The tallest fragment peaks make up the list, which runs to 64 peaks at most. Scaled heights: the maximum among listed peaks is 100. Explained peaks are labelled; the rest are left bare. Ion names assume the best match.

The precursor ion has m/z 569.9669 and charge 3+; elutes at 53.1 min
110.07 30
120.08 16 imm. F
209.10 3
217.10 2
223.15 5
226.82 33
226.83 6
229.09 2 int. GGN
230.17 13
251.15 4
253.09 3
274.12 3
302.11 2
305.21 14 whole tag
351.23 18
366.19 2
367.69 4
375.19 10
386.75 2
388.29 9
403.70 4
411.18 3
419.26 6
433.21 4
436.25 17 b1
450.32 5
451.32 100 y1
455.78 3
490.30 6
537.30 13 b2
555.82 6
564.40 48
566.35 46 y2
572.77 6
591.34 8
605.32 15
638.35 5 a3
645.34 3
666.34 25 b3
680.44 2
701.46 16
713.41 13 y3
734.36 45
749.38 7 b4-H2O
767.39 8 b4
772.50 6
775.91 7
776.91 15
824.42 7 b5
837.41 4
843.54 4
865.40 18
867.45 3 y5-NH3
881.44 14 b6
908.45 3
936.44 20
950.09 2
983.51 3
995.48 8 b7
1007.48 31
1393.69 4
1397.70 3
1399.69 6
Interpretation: [+304.2071]-MTETGGNFDK[+304.2071] (high, 99%)
Mods: a TMTpro tag on the N-terminus and a TMTpro tag on K10
Theoretical neutral mass: 1706.8795 Da
Precursor error: -0.3 ppm
Explained intensity: 40%
Bonds covered: 9 of 9
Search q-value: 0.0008
Neutral mass: 1706.879 Da
Residues the ladder does not order: none
Probably co-isolated: [+304.2071]-NADEMAAHLK[+304.2071], charge 3, m/z 569.98; its peaks: b2 490.30, y2 564.40, b3 605.32, y3 701.46, b4 734.36, y4 772.50, b5 865.40, b6 936.44, b7 1007.48

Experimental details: The proteins had been digested by trypsin. Instrument | Orbitrap Fusion Lumos.